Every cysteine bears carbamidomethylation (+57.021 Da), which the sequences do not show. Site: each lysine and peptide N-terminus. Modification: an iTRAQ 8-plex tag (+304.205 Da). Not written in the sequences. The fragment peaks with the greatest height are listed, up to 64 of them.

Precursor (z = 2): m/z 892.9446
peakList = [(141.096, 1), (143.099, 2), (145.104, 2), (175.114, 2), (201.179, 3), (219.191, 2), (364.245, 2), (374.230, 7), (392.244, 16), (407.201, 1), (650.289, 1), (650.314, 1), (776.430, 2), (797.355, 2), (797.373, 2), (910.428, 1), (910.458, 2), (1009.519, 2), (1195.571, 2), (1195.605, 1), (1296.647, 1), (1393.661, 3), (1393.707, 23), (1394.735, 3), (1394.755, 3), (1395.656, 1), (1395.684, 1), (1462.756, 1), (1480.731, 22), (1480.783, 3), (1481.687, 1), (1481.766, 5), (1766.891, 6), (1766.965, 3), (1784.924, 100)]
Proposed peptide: SPTGEVIFGGETMR
Assignment confidence: good
PTMs: only the fixed ones
Error: -18.8 ppm
Explained intensity: 14%
Bonds covered: 8 of 13
Measured neutral mass: 1783.875 Da
Stretches of unproven order: G4-E5, G9-E11, T12-R14
Ion assignments: a1 = 364.245, b1 = 392.244, y3 = 407.201, y6 = 650.289, y7 = 797.355, y8 = 910.458, y9 = 1009.519, y11 = 1195.571, y12 = 1296.647, y13 = 1393.661

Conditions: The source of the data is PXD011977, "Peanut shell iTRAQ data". The material is from Arachis hypogaea. Protein cleavage by trypsin. Note that the instrument was TripleTOF 5600.